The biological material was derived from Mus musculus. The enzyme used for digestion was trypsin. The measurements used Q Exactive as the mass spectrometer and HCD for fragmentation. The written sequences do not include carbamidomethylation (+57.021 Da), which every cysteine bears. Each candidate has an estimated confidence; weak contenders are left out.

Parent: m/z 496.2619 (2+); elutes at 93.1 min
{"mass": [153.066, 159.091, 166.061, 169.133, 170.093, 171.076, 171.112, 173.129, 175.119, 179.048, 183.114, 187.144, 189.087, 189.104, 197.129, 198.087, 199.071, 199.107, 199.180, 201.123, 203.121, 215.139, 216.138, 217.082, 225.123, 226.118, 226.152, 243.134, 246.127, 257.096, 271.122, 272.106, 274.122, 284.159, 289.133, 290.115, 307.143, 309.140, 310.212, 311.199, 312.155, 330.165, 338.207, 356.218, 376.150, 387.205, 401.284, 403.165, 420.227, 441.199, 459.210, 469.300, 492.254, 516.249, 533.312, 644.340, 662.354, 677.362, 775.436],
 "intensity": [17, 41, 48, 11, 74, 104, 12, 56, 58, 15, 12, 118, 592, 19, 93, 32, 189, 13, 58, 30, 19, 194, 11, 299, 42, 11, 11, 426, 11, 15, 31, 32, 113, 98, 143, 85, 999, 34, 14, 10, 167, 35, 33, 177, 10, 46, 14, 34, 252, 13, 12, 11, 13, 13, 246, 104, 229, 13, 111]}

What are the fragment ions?
307.143 y2 +CK, 420.227 y3 +I, 533.312 y4 +L, 662.354 y5 +E, 775.436 y6 +L, 217.082 b2 +DT, 330.165 b3 +L, 459.210 b4 +E, 289.133 y2-H2O, 290.115 y2-NH3, 644.340 y5-H2O, 199.071 b2-H2O, 312.155 b3-H2O, 441.199 b4-H2O, 189.087 a2, 187.144 int. TL-CO, 197.129 int. TL-H2O, 215.139 int. TL, 225.123 int. LE-H2O, 243.134 int. LE, 246.127 int. IC-CO, 274.122 int. IC, 338.207 int. LEL-H2O, 356.218 int. LEL, 387.205 int. LIC, 469.300 int. LELI, 516.249 int. ELIC

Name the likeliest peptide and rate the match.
{"DTLELICK": "99%"}

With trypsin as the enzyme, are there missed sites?
Missed cleavages: none.

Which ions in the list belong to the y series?
y2, y3, y4, y5 and y6.

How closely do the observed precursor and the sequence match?
Calculation gives m/z 496.2601, hence an error of +3.7 ppm.